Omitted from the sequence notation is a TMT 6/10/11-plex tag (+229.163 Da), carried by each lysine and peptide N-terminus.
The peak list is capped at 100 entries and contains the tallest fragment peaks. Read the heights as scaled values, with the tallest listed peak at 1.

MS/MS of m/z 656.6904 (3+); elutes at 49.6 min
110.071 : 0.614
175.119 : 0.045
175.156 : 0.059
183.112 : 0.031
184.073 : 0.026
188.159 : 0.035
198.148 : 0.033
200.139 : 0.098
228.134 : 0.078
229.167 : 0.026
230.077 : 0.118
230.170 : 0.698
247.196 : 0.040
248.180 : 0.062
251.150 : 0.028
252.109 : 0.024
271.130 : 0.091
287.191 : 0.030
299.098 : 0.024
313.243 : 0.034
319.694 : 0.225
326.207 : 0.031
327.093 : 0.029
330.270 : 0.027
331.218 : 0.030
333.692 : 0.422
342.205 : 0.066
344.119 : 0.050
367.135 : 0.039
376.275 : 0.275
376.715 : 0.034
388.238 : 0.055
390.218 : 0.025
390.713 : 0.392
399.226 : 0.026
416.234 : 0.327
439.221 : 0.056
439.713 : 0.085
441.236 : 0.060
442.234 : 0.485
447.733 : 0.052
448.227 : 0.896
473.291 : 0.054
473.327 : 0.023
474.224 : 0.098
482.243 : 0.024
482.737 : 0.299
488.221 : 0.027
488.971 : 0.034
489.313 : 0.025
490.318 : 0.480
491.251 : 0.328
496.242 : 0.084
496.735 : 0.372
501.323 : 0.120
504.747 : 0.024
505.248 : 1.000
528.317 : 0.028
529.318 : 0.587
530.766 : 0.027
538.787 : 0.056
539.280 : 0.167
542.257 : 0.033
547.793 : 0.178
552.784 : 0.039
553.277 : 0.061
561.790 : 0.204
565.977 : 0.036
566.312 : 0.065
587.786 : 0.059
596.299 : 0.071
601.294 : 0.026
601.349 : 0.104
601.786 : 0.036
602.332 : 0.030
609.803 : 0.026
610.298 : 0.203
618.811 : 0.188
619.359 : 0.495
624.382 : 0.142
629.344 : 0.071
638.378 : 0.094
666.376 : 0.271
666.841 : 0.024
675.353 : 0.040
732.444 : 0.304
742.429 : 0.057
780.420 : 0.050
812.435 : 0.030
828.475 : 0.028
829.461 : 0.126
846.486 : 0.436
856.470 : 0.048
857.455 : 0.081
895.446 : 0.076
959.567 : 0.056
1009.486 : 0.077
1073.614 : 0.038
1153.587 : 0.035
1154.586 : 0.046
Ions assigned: 376.28 is y1 +K; 490.32 is y2 +N; 619.36 is y3 +E; 732.44 is y4 +L; 846.49 is y5 +N; 959.57 is y6 +I; 1073.61 is y7 +N; 287.19 is b1 +G; 416.23 is b2 +E; 529.32 is b3 +L; 666.38 is b4 +H; 333.69 is b4^2; 780.42 is b5 +N; 390.71 is b5^2; 895.45 is b6 +D; 448.23 is b6^2; 1009.49 is b7 +N; 505.25 is b7^2; 561.79 is b8^2 +I; 618.81 is b9^2 +N; 675.35 is b10^2 +L; 473.29 is y2-17; 601.35 is y3-18; 602.33 is y3-17; 828.48 is y5-18; 829.46 is y5-17; 439.22 is b6-18^2; 439.71 is b6-17^2; 496.24 is b7-18^2; 496.74 is b7-17^2; 552.78 is b8-18^2; 553.28 is b8-17^2; 609.80 is b9-18^2; 610.30 is b9-17^2; 666.84 is b10-17^2; 388.24 is a2; 501.32 is a3; 638.38 is a4; 200.14 is int. NI-28; 228.13 is int. NI; 230.08 is int. ND; 251.15 is int. LH; 252.11 is int. HN; 344.12 is int. NDN; 367.14 is int. HND; 110.07 is immonium H; 230.17 is tag ion
First choice: GELHNDNINLENK
Reliability: high, 99%
Other contenders: -
Formula: C78[13C]8H140N22[15N]2O28 | From protein: CCR4-NOT transcription complex subunit 1, putative (PF3D7_1103800, Q8IIW4) | Residues: 1572-1584 | Observed mass: 1967.049 Da | Stretches of unproven order: none

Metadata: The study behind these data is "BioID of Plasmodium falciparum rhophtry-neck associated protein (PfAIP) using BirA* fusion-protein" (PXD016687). This one is from Plasmodium falciparum. Proteolysis: trypsin.